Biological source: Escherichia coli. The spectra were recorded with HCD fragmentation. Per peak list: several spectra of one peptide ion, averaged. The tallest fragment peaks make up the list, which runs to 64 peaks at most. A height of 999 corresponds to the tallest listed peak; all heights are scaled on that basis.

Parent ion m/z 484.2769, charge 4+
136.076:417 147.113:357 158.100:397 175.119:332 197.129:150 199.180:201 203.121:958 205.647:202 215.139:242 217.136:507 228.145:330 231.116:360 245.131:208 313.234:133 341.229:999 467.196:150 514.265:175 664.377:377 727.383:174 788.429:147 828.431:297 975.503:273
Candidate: ARIPPELLQQHLEYVK
Confidence in the match: 90%
Mods: none
Chemical formula: C89H144N24O24
Theoretical neutral mass: 1933.0785 Da
Protein's organism: Escherichia coli
Identified fragments: 136.076 Y immonium, 147.113 y1+, 228.145 b2+, 313.234 a3+, 341.229 b3+, 514.265 y8-NH3++, 664.377 b6+, 788.429 y6+